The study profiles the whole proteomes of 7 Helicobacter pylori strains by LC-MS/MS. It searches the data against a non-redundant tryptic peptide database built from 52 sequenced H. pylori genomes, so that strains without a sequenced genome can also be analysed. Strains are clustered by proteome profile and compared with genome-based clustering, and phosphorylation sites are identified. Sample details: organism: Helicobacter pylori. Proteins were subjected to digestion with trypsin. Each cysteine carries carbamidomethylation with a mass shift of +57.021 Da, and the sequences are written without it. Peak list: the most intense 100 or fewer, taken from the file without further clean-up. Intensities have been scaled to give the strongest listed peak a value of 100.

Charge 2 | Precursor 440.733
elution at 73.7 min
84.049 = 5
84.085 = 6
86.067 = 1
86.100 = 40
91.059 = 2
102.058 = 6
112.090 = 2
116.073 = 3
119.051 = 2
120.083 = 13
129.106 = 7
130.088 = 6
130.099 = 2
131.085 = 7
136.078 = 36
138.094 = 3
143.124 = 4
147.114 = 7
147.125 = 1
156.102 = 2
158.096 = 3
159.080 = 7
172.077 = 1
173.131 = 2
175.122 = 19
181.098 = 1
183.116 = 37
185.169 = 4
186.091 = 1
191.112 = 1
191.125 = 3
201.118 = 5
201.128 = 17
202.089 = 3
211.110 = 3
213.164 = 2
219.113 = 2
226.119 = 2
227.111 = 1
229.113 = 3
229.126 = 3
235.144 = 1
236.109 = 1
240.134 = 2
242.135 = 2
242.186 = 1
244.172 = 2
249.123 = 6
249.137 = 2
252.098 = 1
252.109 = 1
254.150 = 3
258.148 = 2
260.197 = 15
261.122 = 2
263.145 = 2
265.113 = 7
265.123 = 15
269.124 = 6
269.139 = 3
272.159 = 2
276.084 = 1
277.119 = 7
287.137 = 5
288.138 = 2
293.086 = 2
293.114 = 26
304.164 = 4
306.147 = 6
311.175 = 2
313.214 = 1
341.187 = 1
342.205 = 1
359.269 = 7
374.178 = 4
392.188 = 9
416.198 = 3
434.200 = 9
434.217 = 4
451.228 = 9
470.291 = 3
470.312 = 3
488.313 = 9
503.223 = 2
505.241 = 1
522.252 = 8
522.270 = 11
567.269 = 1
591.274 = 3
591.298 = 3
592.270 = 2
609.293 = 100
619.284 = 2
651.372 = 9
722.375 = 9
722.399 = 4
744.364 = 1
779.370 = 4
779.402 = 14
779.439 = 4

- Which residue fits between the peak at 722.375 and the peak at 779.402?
  Observed difference: 57.027. Matching residue: glycine (G). Residue mass: 57.021.

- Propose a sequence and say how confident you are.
  TGISAFER (99%)

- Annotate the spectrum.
  120.083: imm. F
175.122: y1
254.150: b3-H2O
272.159: b3
287.137: y2-NH3
304.164: y2
341.187: b4-H2O
434.200: y3-NH3
451.228: y3
505.241: y4-NH3
522.270: y4
591.298: y5-H2O
592.270: y5-NH3
609.293: y5
722.375: y6
779.402: y7